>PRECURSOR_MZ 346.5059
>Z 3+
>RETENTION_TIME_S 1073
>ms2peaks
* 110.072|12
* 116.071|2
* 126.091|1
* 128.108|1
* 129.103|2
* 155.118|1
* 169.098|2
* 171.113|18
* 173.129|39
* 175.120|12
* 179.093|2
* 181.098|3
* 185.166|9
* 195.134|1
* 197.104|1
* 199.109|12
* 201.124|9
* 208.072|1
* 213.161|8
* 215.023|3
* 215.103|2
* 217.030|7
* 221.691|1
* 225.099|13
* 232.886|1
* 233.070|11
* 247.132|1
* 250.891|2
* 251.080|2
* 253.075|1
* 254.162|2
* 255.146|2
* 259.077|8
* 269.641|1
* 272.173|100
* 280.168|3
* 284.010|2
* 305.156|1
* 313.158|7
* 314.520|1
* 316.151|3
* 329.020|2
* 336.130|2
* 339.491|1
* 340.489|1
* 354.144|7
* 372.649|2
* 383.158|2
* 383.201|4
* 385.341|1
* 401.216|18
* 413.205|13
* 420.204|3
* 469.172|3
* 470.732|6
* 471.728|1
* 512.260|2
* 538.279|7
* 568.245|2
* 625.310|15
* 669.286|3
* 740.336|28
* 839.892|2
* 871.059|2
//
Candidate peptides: {"PTVDSHEPR": "very strong"}
Molecular formula: C43H68N14O16
Monoisotopic mass: 1036.4938 Da
Matched intensity: 79%
Species: Homo sapiens
Measured neutral mass: 1036.496 Da
Residues whose order the peaks leave open: none
Ions assigned: y(2) 272.17 | int(TV-CO) 173.13 | y(6) 740.34 | y(3) 401.22 | a(2) 171.11 | y(5) 625.31 | b(4) 413.21 | int(SH) 225.10 | b(2) 199.11 | y(1) 175.12 | Imm-H 110.07 | int(TV) 201.12 | int(SHE) 354.14 | y(5) 2+ 313.16 | y(4) 538.28 | y(8) 2+ 470.73 | y(3)-H2O 383.20 | int(DSHE) 469.17 | b(3)-H2O 280.17 | int(TVD) 316.15 | y(7) 2+ 420.20 | b(2)-H2O 181.10 | y(2)-H2O 254.16 | y(2)-NH3 255.15 | int(SHE-H2O) 336.13 | int(VD) 215.10 | int(SH-CO) 197.10 | y(4) 2+ 269.64

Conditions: The sample is from Homo sapiens. Fragmentation type: HCD.